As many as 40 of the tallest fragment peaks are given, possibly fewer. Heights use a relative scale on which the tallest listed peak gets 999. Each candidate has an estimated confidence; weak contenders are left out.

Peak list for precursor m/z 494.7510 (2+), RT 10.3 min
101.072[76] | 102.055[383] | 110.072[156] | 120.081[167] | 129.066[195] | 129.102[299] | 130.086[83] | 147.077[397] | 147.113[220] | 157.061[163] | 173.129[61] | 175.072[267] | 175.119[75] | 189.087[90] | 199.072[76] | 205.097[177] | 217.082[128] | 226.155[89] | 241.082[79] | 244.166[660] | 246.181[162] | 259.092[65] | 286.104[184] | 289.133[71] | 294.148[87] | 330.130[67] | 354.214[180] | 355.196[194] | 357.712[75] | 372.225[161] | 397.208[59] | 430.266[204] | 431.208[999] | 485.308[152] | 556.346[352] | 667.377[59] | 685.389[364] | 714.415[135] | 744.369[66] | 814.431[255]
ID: SSEEAIQPK - very strong, 99%
Monoisotopic mass: 987.4873 Da | Precursor error: +0.2 ppm | Bonds covered: 7 of 8 | Protein: Thioredoxin domain-containing protein 2 (TXNDC2, Q86VQ3) | Residues: 197-205 | Protein's organism: Homo sapiens | Measured neutral mass: 987.487 Da | Residues whose order the peaks leave open: none
Identified fragments: Q immonium (101.072), E immonium (102.055), y1-H2O (129.102), y1-NH3 (130.086), a2 (147.077), y1 (147.113), b2-H2O (157.061), b2 (175.072), int(SE-CO) (189.087), int(SE-H2O) (199.072), int(SE) (217.082), y2-H2O (226.155), int(EE-H2O) (241.082), y2 (244.166), int(EE) (259.092), b3-H2O (286.104), int(EEA) (330.130), y3-H2O (354.214), y3-NH3 (355.196), y3 (372.225), y4 (485.308), y5 (556.346), y6-H2O (667.377), y6 (685.389), y7 (814.431)

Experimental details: Taxonomy: Homo sapiens. Recorded for this sample: material: ejaculated spermatozoa. The digesting enzyme was trypsin. The peptide ions were fragmented by HCD.